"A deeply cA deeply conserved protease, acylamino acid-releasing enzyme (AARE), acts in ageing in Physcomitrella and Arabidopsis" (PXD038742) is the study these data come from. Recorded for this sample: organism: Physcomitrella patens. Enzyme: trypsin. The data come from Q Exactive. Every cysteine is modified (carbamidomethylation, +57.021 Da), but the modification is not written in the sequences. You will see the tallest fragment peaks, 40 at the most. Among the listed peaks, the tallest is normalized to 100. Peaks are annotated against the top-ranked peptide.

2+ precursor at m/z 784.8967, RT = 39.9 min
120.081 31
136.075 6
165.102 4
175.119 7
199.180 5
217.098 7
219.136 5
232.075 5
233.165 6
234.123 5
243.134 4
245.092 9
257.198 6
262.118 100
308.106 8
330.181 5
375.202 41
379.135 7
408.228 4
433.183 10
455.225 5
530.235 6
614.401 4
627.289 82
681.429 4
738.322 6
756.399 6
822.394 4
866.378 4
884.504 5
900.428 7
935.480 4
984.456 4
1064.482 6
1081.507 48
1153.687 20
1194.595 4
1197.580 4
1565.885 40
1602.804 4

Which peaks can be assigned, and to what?
120.081 (F immonium), 136.075 (Y immonium), 234.123 (a2+), 245.092 (b2-NH3+), 262.118 (b2+), 375.202 (b3+), 433.183 (y3+), 455.225 (PTQQ internal), 530.235 (y4+), 627.289 (y5+), 738.322 (y6-NH3+), 866.378 (y7-NH3+), 984.456 (y8+), 1064.482 (y9-NH3+), 1081.507 (y9+), 1194.595 (y10+)

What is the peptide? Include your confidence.
FNLLPTQQPPHNY
Estimated confidence: very strong